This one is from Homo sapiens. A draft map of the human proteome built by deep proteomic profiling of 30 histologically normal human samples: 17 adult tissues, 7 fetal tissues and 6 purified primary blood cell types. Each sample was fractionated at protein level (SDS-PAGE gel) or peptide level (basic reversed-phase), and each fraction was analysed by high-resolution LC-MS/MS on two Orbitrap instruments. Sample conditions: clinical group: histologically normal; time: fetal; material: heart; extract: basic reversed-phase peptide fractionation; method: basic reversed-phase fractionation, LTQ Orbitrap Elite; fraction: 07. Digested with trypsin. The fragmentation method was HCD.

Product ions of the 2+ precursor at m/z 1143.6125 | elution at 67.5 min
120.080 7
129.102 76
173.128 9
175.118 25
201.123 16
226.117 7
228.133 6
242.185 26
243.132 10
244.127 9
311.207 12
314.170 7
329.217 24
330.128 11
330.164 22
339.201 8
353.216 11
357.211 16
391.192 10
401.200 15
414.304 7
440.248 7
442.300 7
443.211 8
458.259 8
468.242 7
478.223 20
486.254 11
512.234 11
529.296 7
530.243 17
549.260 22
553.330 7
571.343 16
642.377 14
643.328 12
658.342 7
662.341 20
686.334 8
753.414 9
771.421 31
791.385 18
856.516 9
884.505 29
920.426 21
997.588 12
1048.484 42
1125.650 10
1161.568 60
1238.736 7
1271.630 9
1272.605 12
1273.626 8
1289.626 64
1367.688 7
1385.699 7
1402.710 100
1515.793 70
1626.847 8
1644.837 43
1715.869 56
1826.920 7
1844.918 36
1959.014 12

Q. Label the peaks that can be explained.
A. y1 +R (175.118) | y3 +SE (391.192) | y4 +S (478.223) | y5 +A (549.260) | y6 +L (662.341) | y7 +E (791.385) | y8 +E (920.426) | y9 +Q (1048.484) | y10 +L (1161.568) | y11 +Q (1289.626) | y12 +L (1402.710) | y13 +I (1515.793) | y14 +E (1644.837) | y15 +A (1715.869) | y16 +E (1844.918) | b2 +LK (242.185) | b3 +S (329.217) | b4 +L (442.300) | b5 +E (571.343) | b6 +A (642.377) | b7 +E (771.421) | b8 +I (884.505) | b9 +L (997.588) | b10 +Q (1125.650) | b11 +L (1238.736) | y11-17 (1272.605) | b3-18 (311.207) | b5-18 (553.330) | b7-18 (753.414) | a4 (414.304) | SL-28 internal (173.128) | SL internal (201.123) | LE internal (243.132) | LEA internal (314.170) | EAE internal (330.128) | SLE internal (330.164) | SLEA internal (401.200) | LEAE internal (443.211) | KSLE internal (458.259)

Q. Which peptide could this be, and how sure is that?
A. LKSLEAEILQLQEELASSER
P(correct): 99%
Other possibilities: -

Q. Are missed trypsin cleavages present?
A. missed=1; after K2.

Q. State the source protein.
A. Myosin-10 (MYH10, P35580), residues 1682 to 1701.

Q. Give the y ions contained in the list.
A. y1, y3, y4, y5, y6, y7, y8, y9, y10, y11, y12, y13, y14, y15 and y16.

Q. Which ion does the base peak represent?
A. Identity of m/z 1402.710: y12 - the last 12 residues (LQLQEELASSER), charge 1+.